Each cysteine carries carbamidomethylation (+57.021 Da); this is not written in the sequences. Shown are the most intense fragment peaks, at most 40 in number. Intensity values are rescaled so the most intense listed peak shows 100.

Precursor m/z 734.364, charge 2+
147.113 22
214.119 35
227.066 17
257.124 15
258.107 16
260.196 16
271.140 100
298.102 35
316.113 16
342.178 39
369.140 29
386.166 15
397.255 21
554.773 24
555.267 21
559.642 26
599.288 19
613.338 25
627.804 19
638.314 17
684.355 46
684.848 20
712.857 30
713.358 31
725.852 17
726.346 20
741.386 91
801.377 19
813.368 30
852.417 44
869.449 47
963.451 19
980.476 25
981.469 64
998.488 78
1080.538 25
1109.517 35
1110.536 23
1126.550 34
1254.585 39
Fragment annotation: 147.113 = y1, 260.196 = y2, 397.255 = y3, 613.338 = y5, 741.386 = y7, 869.449 = y8, 998.488 = y9, 1126.550 = y10, 627.804 = y12++, 214.119 = b2, 271.140 = b3, 342.178 = b4, 599.288 = b6, 852.417 = y8-NH3, 980.476 = y9-H2O, 981.469 = y9-NH3, 1109.517 = y10-NH3, 554.773 = y10-H2O++, 555.267 = y10-NH3++, 725.852 = parent-NH3++, 257.124 = internal-GAQ, 258.107 = internal-QE, 386.166 = internal-QEQ
Peptide call: (carb)-GLGAQEQGATDHIK
Match probability: 99%
Competing matches: none found
Calculated mass: 1466.7114 Da
Intensity explained: 65%
Bonds covered: 10 of 13
Protein match: PIN2/TERF1-interacting telomerase inhibitor 1 (PINX1, Q96BK5)
Protein positions: 44-57

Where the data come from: The sample derives from Homo sapiens. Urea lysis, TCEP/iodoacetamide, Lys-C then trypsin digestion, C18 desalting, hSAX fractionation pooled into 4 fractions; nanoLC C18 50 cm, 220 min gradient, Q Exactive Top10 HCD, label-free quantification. Sample details: strain: NB4; material: cells; medium: RPMI-1640; method: label-free nanoLC-MS/MS, Q Exactive, Top10 HCD. Enzyme: trypsin. The spectra were recorded with HCD fragmentation.